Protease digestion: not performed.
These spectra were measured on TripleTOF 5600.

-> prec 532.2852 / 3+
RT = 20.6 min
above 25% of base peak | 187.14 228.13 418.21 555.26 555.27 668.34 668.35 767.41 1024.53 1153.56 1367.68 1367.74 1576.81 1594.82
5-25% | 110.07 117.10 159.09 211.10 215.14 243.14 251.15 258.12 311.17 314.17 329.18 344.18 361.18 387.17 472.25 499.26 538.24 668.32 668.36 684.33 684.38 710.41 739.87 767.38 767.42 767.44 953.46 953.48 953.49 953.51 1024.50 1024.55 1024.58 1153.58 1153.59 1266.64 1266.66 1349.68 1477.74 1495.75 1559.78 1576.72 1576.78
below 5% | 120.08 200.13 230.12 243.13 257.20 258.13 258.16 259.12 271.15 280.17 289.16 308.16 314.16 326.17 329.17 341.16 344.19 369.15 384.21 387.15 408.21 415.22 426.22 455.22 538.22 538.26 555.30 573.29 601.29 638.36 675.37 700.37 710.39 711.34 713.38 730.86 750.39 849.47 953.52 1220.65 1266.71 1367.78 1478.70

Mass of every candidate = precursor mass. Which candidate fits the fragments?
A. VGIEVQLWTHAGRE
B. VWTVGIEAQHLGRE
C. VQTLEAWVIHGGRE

Choose C, VQTLEAWVIHGGRE. The matched b and y ions number 2 for A, 3 for B and 14 for C.

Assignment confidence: 0.99
Ions assigned: y12 1367.68; y6 668.35; y4 418.21; y5 555.27; b2 228.13; y9 1024.53; y7 767.42; b2-NH3 211.10; y8 953.49; y13-NH3++ 739.87; y13-H2O 1477.74; y5-NH3 538.24; y10 1153.58; y12-H2O 1349.68; W immonium 159.09; H immonium 110.07; b3 329.18; y11 1266.66; y13 1495.75; y3 361.18; LEA internal 314.17; y13+++ 499.26; EAW internal 387.17; b3-H2O 311.17; y6-NH3++ 326.17; TLEA internal 415.22; y7-NH3 750.39; GGR internal 271.15; y7++ 384.21